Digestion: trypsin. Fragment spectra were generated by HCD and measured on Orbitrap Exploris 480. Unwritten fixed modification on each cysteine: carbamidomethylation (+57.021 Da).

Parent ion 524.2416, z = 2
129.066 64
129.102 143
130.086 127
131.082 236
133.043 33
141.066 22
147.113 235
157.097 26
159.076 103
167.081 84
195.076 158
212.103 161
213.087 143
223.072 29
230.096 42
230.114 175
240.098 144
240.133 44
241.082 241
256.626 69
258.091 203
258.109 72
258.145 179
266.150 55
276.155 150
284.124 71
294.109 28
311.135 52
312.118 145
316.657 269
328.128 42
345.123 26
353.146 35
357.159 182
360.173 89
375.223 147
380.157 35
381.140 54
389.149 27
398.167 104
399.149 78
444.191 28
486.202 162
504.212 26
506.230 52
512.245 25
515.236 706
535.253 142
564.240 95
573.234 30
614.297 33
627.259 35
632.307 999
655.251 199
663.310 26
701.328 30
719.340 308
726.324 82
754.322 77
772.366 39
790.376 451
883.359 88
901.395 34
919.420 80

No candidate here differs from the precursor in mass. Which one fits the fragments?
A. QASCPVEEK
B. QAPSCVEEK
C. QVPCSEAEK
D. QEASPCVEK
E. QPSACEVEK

Candidate D.

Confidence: 99%
Annotation: {"y1-H2O": 129.102, "y1-NH3": 130.086, "int(AS-CO)": 131.082, "imm C(cam)": 133.043, "int(AS-H2O)": 141.066, "y1": 147.113, "int(AS)": 159.076, "int(PC-CO)": 230.096, "a2": 230.114, "b2-H2O": 240.098, "b2-NH3": 241.082, "int(PC)": 258.091, "b2": 258.109, "y2-H2O": 258.145, "y2": 276.155, "b3-H2O": 311.135, "b3-NH3": 312.118, "y5++": 316.657, "int(SPC)": 345.123, "int(PCV)": 357.159, "y6++": 360.173, "y3": 375.223, "int(CVE)": 389.149, "b4-H2O": 398.167, "b4-NH3": 399.149, "int(SPCV)": 444.191, "int(PCVE)": 486.202, "parent-H2O++": 515.236, "y4": 535.253, "y5-H2O": 614.297, "y5": 632.307, "b6-H2O": 655.251, "y6-H2O": 701.328, "y6": 719.340, "b7-H2O": 754.322, "y7-H2O": 772.366, "y7": 790.376, "b8-H2O": 883.359, "y8": 919.420}